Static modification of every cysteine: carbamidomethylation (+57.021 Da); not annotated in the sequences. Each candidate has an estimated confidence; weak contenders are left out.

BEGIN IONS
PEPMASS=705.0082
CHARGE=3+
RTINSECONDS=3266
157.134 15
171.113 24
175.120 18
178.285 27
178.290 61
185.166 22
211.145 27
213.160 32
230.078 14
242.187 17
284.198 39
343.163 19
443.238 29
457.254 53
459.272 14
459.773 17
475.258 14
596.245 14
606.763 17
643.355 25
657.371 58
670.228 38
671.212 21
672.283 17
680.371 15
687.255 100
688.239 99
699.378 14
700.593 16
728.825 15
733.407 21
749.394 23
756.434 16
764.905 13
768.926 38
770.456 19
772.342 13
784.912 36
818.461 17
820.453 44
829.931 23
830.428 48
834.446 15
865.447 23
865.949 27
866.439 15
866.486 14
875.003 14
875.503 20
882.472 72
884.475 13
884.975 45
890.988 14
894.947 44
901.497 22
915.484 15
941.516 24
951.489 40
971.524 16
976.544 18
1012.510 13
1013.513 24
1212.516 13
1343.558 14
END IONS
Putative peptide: unassigned

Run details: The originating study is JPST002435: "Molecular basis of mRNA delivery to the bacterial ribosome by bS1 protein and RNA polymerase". The analysed material came from Escherichia coli. Sample conditions: fraction: peptide SEC fraction 8. Digestion of the proteins employed trypsin. The fragmentation method was HCD, and the measurements were made on Orbitrap Fusion Lumos.